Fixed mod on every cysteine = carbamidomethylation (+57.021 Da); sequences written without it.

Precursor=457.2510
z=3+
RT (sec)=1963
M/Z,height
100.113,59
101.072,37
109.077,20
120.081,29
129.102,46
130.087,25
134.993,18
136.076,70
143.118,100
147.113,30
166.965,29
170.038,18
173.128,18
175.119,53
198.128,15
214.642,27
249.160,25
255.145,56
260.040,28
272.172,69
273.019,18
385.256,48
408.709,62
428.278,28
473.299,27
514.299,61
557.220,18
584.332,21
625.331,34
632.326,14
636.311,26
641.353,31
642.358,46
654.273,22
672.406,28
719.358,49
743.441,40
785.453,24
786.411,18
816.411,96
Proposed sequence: RWLQGSQELPR - confident
Modified residues: none
Molecular formula: C60H96N20O17
Monoisotopic mass: 1368.7262 Da
Explained intensity: 34%
Cleavages seen: 7 of 10
Stretches of unproven order: R1-Q4
Peak identities:
| m/z | ion |
|---|---|
| 175.119 | y1 |
| 272.172 | y2 |
| 385.256 | y3 |
| 514.299 | y4 |
| 642.358 | y5 |
| 786.411 | y7 |
| 584.332 | b4 |
| 641.353 | b5 |
| 255.145 | y2-NH3 |
| 625.331 | y5-NH3 |
| 428.278 | a3 |
| 101.072 | Imm-Q |

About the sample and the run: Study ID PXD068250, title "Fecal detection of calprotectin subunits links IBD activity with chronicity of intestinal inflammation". Sample organism: Homo sapiens. The proteins had been digested by trypsin. Mass spectrometer: Orbitrap Eclipse. Fragmentation method: HCD.